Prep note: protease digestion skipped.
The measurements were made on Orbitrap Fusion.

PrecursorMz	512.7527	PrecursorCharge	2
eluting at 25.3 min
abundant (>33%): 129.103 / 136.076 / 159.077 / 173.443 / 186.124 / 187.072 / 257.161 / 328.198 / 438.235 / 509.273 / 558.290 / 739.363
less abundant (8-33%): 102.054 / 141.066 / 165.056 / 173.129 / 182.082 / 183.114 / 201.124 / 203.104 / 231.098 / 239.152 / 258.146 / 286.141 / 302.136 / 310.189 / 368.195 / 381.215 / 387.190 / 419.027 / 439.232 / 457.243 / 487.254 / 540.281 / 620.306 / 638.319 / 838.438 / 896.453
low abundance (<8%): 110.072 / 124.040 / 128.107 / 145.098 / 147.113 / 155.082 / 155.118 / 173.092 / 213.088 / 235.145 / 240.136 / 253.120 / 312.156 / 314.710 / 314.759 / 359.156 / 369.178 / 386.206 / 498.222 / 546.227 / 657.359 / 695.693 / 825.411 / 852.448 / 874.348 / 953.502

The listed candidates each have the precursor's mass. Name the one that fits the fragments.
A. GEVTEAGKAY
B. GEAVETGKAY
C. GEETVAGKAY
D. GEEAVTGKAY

Answer: A, GEVTEAGKAY. Count of matched b and y ions: 11 for A, 6 for B, 7 for C and 6 for D.

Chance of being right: 0.99
Fragment ions:
immonium E	102.054
immonium Y	136.076
a(2)	159.077
int VT-CO	173.129
y(1)	182.082
int VT-H2O	183.114
int GK	186.124
b(2)	187.072
int VT	201.124
int TE-CO	203.104
int TE-H2O	213.088
int TE	231.098
y(2)	253.120
int AGK	257.161
a(3)	258.146
b(3)	286.141
int TEA	302.136
int AGKA	328.198
int TEAG	359.156
b(4)-H2O	369.178
y(3)	381.215
int EAGK	386.206
b(4)	387.190
y(4)	438.235
b(5)-H2O	498.222
y(5)	509.273
y(6)-H2O	620.306
y(6)	638.319
y(7)	739.363
b(9)-H2O	825.411
y(8)	838.438